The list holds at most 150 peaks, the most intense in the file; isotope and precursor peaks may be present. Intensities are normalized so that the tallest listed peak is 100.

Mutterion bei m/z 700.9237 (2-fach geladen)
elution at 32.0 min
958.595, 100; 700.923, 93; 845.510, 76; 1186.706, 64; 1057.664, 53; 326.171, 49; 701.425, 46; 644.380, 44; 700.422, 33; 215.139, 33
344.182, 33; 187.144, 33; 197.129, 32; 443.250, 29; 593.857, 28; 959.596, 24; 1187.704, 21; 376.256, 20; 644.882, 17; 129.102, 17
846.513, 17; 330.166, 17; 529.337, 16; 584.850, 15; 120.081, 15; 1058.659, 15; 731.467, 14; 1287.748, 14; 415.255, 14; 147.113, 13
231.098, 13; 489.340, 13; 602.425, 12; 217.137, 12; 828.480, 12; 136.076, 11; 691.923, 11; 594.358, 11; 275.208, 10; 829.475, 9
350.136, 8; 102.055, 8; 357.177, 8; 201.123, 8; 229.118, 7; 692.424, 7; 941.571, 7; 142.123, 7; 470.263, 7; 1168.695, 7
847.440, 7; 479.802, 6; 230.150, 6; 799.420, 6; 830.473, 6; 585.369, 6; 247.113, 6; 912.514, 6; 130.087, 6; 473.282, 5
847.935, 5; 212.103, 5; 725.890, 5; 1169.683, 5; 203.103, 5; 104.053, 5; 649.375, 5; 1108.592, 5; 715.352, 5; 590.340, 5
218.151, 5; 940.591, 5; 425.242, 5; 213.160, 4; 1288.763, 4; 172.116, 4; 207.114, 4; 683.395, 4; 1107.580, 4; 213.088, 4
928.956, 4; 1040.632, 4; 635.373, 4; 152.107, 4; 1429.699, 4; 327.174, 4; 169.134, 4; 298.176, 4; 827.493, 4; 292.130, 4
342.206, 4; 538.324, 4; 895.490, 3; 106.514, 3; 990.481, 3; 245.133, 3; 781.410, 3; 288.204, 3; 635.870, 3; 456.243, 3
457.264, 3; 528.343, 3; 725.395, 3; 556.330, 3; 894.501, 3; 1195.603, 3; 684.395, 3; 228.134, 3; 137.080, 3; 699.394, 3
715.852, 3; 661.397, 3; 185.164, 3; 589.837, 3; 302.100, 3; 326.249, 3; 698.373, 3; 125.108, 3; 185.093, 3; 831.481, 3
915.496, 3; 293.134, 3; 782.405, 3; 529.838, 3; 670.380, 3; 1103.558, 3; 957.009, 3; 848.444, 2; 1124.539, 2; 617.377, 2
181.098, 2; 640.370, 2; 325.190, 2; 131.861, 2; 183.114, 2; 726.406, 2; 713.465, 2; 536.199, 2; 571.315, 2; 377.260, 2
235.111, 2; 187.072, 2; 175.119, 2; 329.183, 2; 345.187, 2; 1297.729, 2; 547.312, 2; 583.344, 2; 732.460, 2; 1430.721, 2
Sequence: LTEVINELLTKK
Conf.: confident, 99%
Formula: C63H113N15O20
Monoisotopic mass: 1399.8286 Da
Bonds covered: 11 of 11
Order not shown by the fragments: none
Assignments:
mz,ion
102.055,imm(E)
129.102,y1-H2O
130.087,y1-NH3
147.113,y1
185.164,int VI-CO
187.144,a2
197.129,b2-H2O
201.123,int EV-CO
203.103,int TE-CO
213.088,int TE-H2O
213.160,int VI
215.139,b2
228.134,int IN
229.118,int EV
230.150,int TK
231.098,int TE
275.208,y2
326.171,b3-H2O
327.174,b3-H2O 13C
330.166,int TEV
344.182,b3
345.187,b3 13C
357.177,int INE
376.256,y3
377.260,y3 13C
415.255,a4
425.242,b4-H2O
443.250,b4
456.243,int EVIN
457.264,int ELLT
470.263,int INEL
479.802,y8^2+
489.340,y4
528.343,a5
529.337,y9^2+
529.838,y9^2+ 13C
538.324,b5-H2O
556.330,b5
584.850,y10-H2O^2+
593.857,y10^2+
594.358,y10^2+ 13C
602.425,y5
635.373,y11-H2O^2+
635.870,y11-H2O^2+ 13C
644.380,y11^2+
644.882,y11^2+ 13C
670.380,b6
691.923,precursor-H2O^2+
692.424,precursor-H2O^2+ 13C
700.923,precursor^2+
701.425,precursor^2+ 13C
731.467,y6
781.410,b7-H2O
799.420,b7
827.493,y7-H2O
828.480,y7-NH3
845.510,y7
846.513,y7 13C
894.501,b8-H2O
940.591,y8-H2O
941.571,y8-NH3
958.595,y8
959.596,y8 13C
1040.632,y9-NH3
1057.664,y9
1058.659,y9 13C
1168.695,y10-H2O
1169.683,y10-NH3
1186.706,y10
1187.704,y10 13C
1287.748,y11

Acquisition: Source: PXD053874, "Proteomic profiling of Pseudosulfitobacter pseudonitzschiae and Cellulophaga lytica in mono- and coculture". The study's record names Cellulophaga lytica and Pseudosulfitobacter pseudonitzschiae. Protein cleavage by trypsin. Instrument: Orbitrap Exploris 480; fragmentation: HCD.